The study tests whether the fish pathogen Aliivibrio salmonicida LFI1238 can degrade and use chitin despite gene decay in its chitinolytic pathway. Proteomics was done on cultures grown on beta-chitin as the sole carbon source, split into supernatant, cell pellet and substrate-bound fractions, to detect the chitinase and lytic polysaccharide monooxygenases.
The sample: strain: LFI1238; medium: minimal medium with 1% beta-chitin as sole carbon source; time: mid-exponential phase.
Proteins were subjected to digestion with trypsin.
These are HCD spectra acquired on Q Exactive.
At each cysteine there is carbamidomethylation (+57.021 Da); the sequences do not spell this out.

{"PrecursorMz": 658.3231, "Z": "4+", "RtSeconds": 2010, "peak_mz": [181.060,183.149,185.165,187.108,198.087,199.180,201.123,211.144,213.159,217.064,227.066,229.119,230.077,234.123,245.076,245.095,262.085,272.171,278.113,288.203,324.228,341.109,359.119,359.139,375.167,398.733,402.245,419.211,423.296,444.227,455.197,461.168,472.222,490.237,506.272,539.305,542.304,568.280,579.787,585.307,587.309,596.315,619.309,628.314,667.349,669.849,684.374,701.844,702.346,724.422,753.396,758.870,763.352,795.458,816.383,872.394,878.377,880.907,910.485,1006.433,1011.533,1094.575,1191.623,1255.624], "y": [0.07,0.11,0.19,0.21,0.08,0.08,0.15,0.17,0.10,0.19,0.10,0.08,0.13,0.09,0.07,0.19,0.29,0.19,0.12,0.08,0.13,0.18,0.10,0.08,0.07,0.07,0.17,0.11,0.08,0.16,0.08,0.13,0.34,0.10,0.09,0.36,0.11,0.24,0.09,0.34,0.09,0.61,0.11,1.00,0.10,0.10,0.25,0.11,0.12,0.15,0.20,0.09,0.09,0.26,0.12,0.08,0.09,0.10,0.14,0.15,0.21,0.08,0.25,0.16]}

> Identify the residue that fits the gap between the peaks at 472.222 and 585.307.
The separation is 113.085, consistent with leucine or isoleucine (L/I) at residue mass 113.084.

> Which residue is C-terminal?
R (arginine).

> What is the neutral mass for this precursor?
The neutral mass is 2629.263 Da, from (m/z − 1.00728) × 4.

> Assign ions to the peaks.
y2+ at 288.20 | y3+ at 402.25 | y4+ at 539.31 | y6+ at 724.42 | y7+ at 795.46 | y8+ at 910.49 | y9+ at 1011.53 | y9++ at 506.27 | y10++ at 579.79 | y11+ at 1255.62 | y11++ at 628.31 | y11+++ at 419.21 | y12++ at 701.84 | y13++ at 758.87 | y14++ at 816.38 | y15++ at 880.91 | b2+ at 262.09 | b3+ at 359.14 | b4+ at 472.22 | b5+ at 585.31 | b6+ at 684.37 | y10-CH4SO+ at 1094.58 | y11-CH4SO+ at 1191.62 | y11-CH4SO++ at 596.32 | y11-H2O++ at 619.31 | y12-CH4SO++ at 669.85 | y15-NH3++ at 872.39 | b2-CH4SO+ at 198.09 | b4-NH3+ at 455.20 | b5-NH3+ at 568.28 | b6-NH3+ at 667.35 | b7-H2O+ at 753.40 | a4+ at 444.23 | PL-CO internal at 183.15 | LV-CO internal at 185.17 | VS internal at 187.11 | VE-CO internal at 201.12 | PL internal at 211.14 | LV internal at 213.16 | ED-H2O internal at 227.07 | VE internal at 229.12 | DN internal at 230.08 | ED internal at 245.08 | PM[Oxidation] internal at 245.10 | PLL internal at 324.23 | EDN-H2O internal at 341.11 | EDN internal at 359.12 | PLLV internal at 423.30 | PM[Oxidation]TD internal at 461.17 | y12++ 13C at 702.35

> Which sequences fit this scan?
M[Oxidation]NPLLVSVEDNFPM[Oxidation]TDAGKHNIR, probability 0.99

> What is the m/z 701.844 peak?
At m/z 701.844: y12++, corresponding to the last 12 residues (FPMTDAGKHNIR), charge 2+.

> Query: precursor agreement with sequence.
The m/z should be 658.3230 in theory, so the error is +0.2 ppm.

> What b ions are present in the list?
b2, b3, b4, b5 and b6.

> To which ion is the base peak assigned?
At m/z 628.314: y11++, corresponding to the last 11 residues (PMTDAGKHNIR), charge 2+.